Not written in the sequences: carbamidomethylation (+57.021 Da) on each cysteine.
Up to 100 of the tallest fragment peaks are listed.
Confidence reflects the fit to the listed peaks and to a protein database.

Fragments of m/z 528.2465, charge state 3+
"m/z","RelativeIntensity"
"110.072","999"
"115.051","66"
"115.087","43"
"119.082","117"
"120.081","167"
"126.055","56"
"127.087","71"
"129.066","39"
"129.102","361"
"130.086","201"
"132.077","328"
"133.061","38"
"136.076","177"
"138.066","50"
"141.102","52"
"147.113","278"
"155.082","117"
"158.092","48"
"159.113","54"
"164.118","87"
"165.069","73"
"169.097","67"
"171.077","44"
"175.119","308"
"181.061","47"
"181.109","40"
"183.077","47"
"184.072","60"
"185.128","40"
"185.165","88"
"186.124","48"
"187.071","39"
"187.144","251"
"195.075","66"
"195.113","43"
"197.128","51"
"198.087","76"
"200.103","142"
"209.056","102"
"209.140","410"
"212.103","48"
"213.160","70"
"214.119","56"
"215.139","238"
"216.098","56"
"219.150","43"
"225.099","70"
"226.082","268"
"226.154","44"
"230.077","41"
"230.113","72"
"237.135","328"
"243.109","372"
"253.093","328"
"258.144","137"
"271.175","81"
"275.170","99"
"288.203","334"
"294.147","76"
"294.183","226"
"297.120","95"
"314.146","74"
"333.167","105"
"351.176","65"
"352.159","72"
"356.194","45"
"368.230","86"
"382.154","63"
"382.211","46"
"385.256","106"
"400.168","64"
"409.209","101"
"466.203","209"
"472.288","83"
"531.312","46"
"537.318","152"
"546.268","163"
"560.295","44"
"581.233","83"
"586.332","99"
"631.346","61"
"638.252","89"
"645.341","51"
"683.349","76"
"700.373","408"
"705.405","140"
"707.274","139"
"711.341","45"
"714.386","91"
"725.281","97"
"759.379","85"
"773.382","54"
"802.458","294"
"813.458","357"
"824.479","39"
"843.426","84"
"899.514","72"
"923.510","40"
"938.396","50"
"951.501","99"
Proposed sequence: HVNDDGSVNVHDFK
P(correct): 0.99
Modified residues: none
Elemental formula: C67H99N21O24
Monoisotopic mass: 1581.7172 Da
Precursor mass error: +0.3 ppm
Explained intensity: 34%
Cleavages seen: 12 of 13
Observed mass: 1581.718 Da
Stretches of unproven order: H1-V2
Ion assignments: 110.072 H immonium, 209.140 a2, 129.102 y1-H2O, 237.135 b2, 147.113 y1, 294.183 y2, 466.203 b4, 130.086 y1-NH3, 120.081 F immonium, 546.268 y4, 707.274 b7-H2O, 333.167 b3-H2O, 409.209 y3, 725.281 b7, 638.252 b6, 759.379 y6, 581.233 b5, 352.159 int(VHD), 351.176 b3, 645.341 y5, 938.396 b9

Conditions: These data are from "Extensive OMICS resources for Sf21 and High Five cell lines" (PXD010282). The study covers Spodoptera frugiperda and Trichoplusia ni. The sample: strain: Sf21; material: cells; extract: tryptic peptides, high pH reversed-phase prefractionated; method: MaxQuant Andromeda peak list, HCD FTMS. Digested with trypsin. The peak lists were processed by MaxQuant, which moves fragments of known charge to their 1+ m/z.